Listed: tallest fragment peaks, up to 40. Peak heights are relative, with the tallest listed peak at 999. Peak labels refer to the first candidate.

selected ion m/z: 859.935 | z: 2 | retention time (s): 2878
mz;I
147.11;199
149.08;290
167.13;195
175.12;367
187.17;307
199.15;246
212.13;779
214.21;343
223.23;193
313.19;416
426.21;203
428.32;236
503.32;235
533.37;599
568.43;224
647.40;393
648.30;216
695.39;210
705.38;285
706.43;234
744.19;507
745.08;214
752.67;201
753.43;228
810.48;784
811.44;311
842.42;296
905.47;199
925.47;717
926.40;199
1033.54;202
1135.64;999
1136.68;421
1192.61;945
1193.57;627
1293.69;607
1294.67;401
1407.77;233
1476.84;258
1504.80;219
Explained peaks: 175.12 is y(1) | 187.17 is a(2) | 426.21 is b(4) | 533.37 is y(4) | 568.43 is y(9)²⁺ | 647.40 is y(5) | 648.30 is y(5) 13C | 695.39 is y(12)-H2O²⁺ | 810.48 is y(6) | 811.44 is y(6) 13C | 925.47 is y(7) | 926.40 is y(7) 13C | 1135.64 is y(9) | 1136.68 is y(9) 13C | 1192.61 is y(10) | 1193.57 is y(10) 13C | 1293.69 is y(11) | 1294.67 is y(11) 13C | 1407.77 is y(12) | 1504.80 is y(13)
Proposed peptide: LTPNTGPIDYNPNFR (99%)
Monoisotopic mass: 1717.8424 Da
Share of listed intensity explained: 61%
Backbone bonds with an ion: 10 of 14
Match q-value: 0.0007

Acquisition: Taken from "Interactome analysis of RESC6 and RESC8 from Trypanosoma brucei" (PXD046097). The material is from Trypanosoma brucei. Sample details: strain: procyclic form 29-13; material: mitochondrial extract; extract: streptavidin pulldown of biotinylated proteins; genotype: parental (no TurboID). For digestion, trypsin was used. Note that the data were acquired on Orbitrap Fusion Lumos with HCD fragmentation. Fragment masses are of low resolution, good to about 0.5 m/z.